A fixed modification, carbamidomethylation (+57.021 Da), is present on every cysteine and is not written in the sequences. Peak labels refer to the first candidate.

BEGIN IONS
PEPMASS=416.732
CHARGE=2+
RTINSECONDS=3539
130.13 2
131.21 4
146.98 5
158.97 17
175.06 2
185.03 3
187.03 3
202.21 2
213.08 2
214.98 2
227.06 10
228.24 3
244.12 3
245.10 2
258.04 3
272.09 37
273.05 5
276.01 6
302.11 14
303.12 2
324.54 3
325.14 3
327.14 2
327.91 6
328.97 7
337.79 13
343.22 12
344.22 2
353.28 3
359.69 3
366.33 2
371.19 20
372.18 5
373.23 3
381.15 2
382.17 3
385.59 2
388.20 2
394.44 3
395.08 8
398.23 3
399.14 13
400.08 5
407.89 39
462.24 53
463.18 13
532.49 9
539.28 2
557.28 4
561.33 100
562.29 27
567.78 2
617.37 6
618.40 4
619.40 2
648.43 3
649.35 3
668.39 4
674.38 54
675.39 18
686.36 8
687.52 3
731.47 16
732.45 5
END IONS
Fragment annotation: 462.24 (y3), 561.33 (y4), 674.38 (y5), 337.79 (y5^2), 731.47 (y6), 272.09 (b3), 371.19 (b4), 557.28 (b5), 686.36 (b6), 130.13 (y1-NH3), 353.28 (b4-H2O), 539.28 (b5-H2O), 668.39 (b6-H2O), 244.12 (a3), 343.22 (a4), 407.89 (prec-H2O^2), 372.18 (b4 iso1), 463.18 (y3 iso1), 562.29 (y4 iso1), 675.39 (y5 iso1), 687.52 (b6 iso1), 732.45 (y6 iso1)
What it could be: {"TGLVWEK": "99%"}
Formula: C39H61N9O11
Calculated monoisotopic mass: 831.4491 Da
Protein: Ribonuclease BN (tRNA processing enzyme) (HNR31_001591, A0A7V9Z694)
Protein positions: 238-244
Stretches of unproven order: none

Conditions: The analysed material came from Thermaerobacillus caldiproteolyticus. Digestion was done with trypsin. Instrument and fragmentation method: LTQ Orbitrap Elite, CID. The fragment scans are low resolution (about ±0.5 m/z).